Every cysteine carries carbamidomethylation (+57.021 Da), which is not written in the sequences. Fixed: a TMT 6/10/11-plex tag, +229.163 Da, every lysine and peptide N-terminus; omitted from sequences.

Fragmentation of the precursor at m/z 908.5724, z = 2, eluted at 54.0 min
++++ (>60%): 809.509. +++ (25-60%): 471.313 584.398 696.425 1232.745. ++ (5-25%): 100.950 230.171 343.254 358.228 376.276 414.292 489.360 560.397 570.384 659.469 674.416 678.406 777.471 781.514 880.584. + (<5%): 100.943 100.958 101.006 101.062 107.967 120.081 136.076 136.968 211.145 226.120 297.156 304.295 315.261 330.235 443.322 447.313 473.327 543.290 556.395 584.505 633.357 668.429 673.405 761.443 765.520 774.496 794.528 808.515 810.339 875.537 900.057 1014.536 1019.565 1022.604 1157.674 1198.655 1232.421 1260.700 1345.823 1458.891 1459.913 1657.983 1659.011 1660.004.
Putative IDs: {"QLIPIFTDVALK": "99%"}
Elemental formula: C81[13C]8H148N16[15N]2O21
Monoisotopic mass: 1815.1276 Da
Error: +1.5 ppm
Bonds covered: 10 of 11
From protein: General transcription factor IIIC subunit 4 (Gtf3c4, A0A8I6AGY8)
Organism: Rattus norvegicus
Stretches of unproven order: P4-I5
Interpreted peaks: 376.276: y1, 489.360: y2, 560.397: y3, 659.469: y4, 774.496: y5, 875.537: y6, 1022.604: y7, 1232.745: y9, 1345.823: y10, 1458.891: y11, 358.228: b1, 471.313: b2, 584.398: b3, 794.528: b5, 1157.674: b8, 330.235: a1, 443.322: a2, 556.395: a3, 900.057: precursor-NH3 2+, 211.145: int IP, 120.081: immonium F, 230.171: whole tag

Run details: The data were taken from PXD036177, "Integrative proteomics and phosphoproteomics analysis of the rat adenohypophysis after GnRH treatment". Source species: Rattus norvegicus. Conditions of this sample: material: adenohypophysis; multiplexed conditions: negative control and GnRH (gonadorelin) treated. Digestion: trypsin. Fragmentation: HCD; instrument: Q Exactive HF.